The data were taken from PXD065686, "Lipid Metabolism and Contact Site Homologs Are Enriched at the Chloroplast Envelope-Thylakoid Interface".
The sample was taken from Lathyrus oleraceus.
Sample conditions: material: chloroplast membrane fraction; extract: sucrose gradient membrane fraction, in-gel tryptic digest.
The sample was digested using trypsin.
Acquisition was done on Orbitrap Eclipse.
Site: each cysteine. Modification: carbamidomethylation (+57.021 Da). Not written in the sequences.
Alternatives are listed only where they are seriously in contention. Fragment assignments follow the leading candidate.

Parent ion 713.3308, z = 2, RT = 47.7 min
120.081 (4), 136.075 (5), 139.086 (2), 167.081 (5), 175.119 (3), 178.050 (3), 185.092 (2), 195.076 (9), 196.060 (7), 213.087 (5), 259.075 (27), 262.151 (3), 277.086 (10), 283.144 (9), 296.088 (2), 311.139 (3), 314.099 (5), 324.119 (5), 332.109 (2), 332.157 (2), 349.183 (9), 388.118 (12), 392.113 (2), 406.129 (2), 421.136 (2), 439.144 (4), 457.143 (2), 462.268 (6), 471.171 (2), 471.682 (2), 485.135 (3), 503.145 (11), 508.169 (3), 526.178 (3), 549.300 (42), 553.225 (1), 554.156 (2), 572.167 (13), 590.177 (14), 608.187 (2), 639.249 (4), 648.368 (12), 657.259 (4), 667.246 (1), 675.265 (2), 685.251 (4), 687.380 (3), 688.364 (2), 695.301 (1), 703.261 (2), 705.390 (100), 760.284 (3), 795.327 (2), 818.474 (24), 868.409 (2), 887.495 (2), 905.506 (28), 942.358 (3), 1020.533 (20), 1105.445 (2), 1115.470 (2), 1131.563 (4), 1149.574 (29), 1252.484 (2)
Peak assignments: 175.119 is y1+ +R | 262.151 is y2+ +S | 349.183 is y3+ +S | 462.268 is y4+ +L | 549.300 is y5+ +S | 648.368 is y6+ +V | 705.390 is y7+ +G | 818.474 is y8+ +I | 905.506 is y9+ +S | 1020.533 is y10+ +D | 1149.574 is y11+ +E | 277.086 is b2+ +EM[Oxidation] | 406.129 is b3+ +E | 608.187 is b5+ +DS | 332.157 is y3-NH3+ | 687.380 is y7-H2O+ | 688.364 is y7-NH3+ | 887.495 is y9-H2O+ | 1131.563 is y11-H2O+ | 213.087 is b2-CH4SO+ | 259.075 is b2-H2O+ | 388.118 is b3-H2O+ | 503.145 is b4-H2O+ | 590.177 is b5-H2O+ | 703.261 is b6-H2O+ | 760.284 is b7-H2O+ | 314.099 is internal EDS-H2O | 332.109 is internal EDS | 392.113 is internal M[Oxidation]ED
Candidate: EM[Oxidation]EDSIGVSLSSR [near certain]
Modifications: oxidation on M2
Chemical formula: C56H96N16O25S
Calculated mass: 1424.6453 Da
Matched intensity: 76%
Backbone bonds with an ion: 11 of 12
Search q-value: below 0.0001
Protein's organism: Pisum sativum
Observed mass: 1424.647 Da
Residues whose order the peaks leave open: E1-M2